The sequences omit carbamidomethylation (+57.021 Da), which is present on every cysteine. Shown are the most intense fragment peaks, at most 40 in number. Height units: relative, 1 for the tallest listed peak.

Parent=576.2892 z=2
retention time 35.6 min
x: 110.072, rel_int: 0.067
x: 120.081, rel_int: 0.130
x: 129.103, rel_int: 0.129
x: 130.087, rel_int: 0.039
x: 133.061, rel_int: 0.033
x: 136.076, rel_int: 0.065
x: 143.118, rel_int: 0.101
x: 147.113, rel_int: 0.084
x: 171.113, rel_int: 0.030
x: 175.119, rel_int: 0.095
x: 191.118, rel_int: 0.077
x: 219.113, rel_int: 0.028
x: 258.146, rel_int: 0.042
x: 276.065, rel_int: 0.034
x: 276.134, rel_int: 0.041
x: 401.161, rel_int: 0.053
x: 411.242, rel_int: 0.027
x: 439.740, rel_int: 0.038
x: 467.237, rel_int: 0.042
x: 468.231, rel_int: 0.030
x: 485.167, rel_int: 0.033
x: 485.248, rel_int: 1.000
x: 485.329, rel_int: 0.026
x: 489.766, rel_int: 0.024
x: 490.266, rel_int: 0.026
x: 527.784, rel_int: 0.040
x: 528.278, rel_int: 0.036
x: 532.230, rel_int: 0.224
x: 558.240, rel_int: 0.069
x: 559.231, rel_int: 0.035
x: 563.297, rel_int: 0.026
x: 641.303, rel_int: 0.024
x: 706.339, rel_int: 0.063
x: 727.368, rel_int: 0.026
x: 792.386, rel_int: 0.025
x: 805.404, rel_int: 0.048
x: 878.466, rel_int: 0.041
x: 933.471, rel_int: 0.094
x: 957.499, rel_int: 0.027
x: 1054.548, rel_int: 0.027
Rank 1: AFGAVESISDR
Assignment confidence: 0.99
Chemical formula: C49H78N14O18 | Organism: Danio rerio | Specificity: one end was not made by the enzyme | Order not shown by the fragments: A1-F2, E6-S7, I8-D10
Fragment annotation: 120.081 [imm. F], 175.119 [y1+], 191.118 [a2+], 219.113 [b2+], 276.134 [b3+], 467.237 [y9++], 490.266 [y4+], 706.339 [y6+], 805.404 [y7+], 933.471 [y9+]

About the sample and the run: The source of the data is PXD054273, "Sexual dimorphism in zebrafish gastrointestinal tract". The sample was taken from Danio rerio. Sample details: material: gastrointestinal tract. Digested with trypsin. Which instrument and fragmentation? Q Exactive HF and HCD.